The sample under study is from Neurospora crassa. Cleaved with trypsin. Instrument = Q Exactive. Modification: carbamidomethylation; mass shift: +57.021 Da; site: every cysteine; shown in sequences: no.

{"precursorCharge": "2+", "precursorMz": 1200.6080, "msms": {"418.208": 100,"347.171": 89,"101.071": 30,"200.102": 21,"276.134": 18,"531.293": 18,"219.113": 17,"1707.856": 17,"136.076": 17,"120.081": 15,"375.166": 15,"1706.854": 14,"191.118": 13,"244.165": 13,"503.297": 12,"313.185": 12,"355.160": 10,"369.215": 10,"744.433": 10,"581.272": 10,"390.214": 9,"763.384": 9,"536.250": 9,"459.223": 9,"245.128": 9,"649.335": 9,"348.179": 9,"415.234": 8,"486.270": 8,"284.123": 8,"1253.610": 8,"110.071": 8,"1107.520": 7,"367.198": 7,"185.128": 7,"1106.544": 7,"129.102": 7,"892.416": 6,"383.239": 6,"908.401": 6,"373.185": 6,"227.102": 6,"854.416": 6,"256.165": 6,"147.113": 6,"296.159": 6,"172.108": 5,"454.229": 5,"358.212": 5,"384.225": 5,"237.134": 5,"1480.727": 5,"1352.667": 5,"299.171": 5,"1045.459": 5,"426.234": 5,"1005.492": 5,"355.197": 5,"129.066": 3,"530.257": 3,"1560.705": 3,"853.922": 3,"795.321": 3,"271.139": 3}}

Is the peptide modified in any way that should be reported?
No, none.

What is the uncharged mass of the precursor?
It is 2399.201 Da, since (m/z − 1.00728) × 2 gives that value.

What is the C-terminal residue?
Lysine, i.e. K.

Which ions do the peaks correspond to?
101.07 (imm Q), 110.07 (imm H), 120.08 (imm F), 129.07 (internal-GA), 129.10 (y1-H2O), 136.08 (imm Y), 147.11 (y1), 172.11 (internal-QA-CO), 185.13 (internal-AI), 191.12 (a2), 200.10 (internal-QA), 219.11 (b2), 227.10 (internal-PE), 237.13 (internal-HV), 276.13 (internal-FQ), 284.12 (internal-PEG), 313.19 (internal-QAI), 347.17 (b3), 355.16 (internal-PEGA), 383.24 (y3), 390.21 (a4), 418.21 (b4), 454.23 (internal-PEGAV), 503.30 (a5), 531.29 (b5), 649.34 (y5), 763.38 (y6), 853.92 (y15²⁺), 854.42 (y15²⁺ iso1), 892.42 (y7), 1005.49 (y8), 1106.54 (y9), 1253.61 (y10), 1480.73 (y13), 1706.85 (y15), 1707.86 (y15 iso1)

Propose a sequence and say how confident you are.
AFQAIYPEGAVFTLENHEHVK
Posterior probability: 0.99

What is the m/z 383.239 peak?
Assignment for m/z 383.239: y3, i.e. the last 3 residues (HVK), charge 1+.

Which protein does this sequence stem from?
Inhibitor I9 domain-containing protein (NCU16822, V5INN0), residues 84 to 104.

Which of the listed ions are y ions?
y1, y3, y5, y6, y7, y8, y9, y10, y13 and y15.